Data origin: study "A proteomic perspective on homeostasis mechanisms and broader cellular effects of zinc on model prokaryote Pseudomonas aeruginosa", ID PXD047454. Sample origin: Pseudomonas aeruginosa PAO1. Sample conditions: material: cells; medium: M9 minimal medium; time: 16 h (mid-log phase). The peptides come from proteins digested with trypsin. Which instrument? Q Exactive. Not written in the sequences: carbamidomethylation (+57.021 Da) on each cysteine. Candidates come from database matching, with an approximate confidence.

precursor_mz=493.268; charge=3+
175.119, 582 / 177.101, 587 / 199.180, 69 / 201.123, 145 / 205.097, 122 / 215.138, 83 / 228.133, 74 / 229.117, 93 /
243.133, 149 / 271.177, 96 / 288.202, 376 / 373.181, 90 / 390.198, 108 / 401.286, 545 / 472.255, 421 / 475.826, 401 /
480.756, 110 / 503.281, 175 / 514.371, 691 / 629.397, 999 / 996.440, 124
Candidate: GFIEDSSLDLLLR
How sure: high
Also possible: -
Mods: none; Calculated mass: 1476.7824 Da; Matched intensity: 74%; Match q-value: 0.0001; Observed mass: 1476.782 Da; Stretches of unproven order: G1-F2, I3-L8
Fragment matches: 175.119 -> y1, 177.101 -> a2, 201.123 -> internal SL, 205.097 -> b2, 215.138 -> internal IE-CO, 229.117 -> internal LD, 243.133 -> internal IE, 271.177 -> y2-NH3, 288.202 -> y2, 401.286 -> y3, 514.371 -> y4, 629.397 -> y5